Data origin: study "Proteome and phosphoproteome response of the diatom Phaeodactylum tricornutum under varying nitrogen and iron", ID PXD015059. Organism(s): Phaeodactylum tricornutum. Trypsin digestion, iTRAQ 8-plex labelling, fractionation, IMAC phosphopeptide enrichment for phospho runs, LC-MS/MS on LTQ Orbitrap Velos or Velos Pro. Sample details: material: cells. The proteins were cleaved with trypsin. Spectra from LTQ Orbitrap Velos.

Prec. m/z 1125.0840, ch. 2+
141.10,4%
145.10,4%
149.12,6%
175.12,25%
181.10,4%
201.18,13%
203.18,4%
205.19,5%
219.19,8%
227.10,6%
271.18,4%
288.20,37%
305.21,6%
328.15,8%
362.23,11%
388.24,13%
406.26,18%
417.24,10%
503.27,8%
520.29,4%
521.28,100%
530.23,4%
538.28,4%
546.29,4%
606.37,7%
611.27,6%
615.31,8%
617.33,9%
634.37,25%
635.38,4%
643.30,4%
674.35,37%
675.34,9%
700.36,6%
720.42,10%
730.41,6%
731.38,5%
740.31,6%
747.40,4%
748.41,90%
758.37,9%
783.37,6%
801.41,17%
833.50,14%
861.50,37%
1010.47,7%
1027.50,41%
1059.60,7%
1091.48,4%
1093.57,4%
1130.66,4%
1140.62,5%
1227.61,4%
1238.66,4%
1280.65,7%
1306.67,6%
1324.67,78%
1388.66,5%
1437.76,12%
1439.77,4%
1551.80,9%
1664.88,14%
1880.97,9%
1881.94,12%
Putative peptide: [iTRAQ8plex]-TDLNLPTVPETM[Oxidation]AEEIR 0.99
Formula: C89[13C]7H161N24[15N]O34S
Calculated mass: 2248.1564 Da
Precursor error: -1.3 ppm
Backbone bonds with an ion: 11 of 16
Source protein: Eukaryotic translation initiation factor 5A (PHATRDRAFT_17954, B7FR46)
Position in protein: 112-128
Measured neutral mass: 2248.153 Da
Stretches of unproven order: P6-T7, V8-M12
Fragment annotation:
141.10,4% [?]
145.10,4% [?]
149.12,6% [?]
175.12,25% [y1]
181.10,4% [?]
201.18,13% [?]
203.18,4% [?]
205.19,5% [?]
219.19,8% [?]
227.10,6% [internal PE]
271.18,4% [y2-NH3]
288.20,37% [y2]
305.21,6% [?]
328.15,8% [internal PET]
362.23,11% [?]
388.24,13% [?]
406.26,18% [b1]
417.24,10% [y3]
503.27,8% [b2-H2O]
520.29,4% [?]
521.28,100% [b2]
530.23,4% [?]
538.28,4% [?]
546.29,4% [y4]
606.37,7% [a3]
611.27,6% [?]
615.31,8% [?]
617.33,9% [y5]
634.37,25% [b3]
635.38,4% [?]
643.30,4% [?]
674.35,37% [?]
675.34,9% [?]
700.36,6% [y6-CH4SO]
720.42,10% [a4]
730.41,6% [b4-H2O]
731.38,5% [b4-NH3]
740.31,6% [?]
747.40,4% [?]
748.41,90% [b4]
758.37,9% [?]
783.37,6% [?]
801.41,17% [y7-CH4SO]
833.50,14% [a5]
861.50,37% [b5]
1010.47,7% [?]
1027.50,41% [y9-CH4SO]
1059.60,7% [b7]
1091.48,4% [?]
1093.57,4% [?]
1130.66,4% [?]
1140.62,5% [?]
1227.61,4% [?]
1238.66,4% [?]
1280.65,7% [?]
1306.67,6% [?]
1324.67,78% [y12-CH4SO]
1388.66,5% [y12]
1437.76,12% [y13-CH4SO]
1439.77,4% [?]
1551.80,9% [y14-CH4SO]
1664.88,14% [y15-CH4SO]
1880.97,9% [?]
1881.94,12% [?]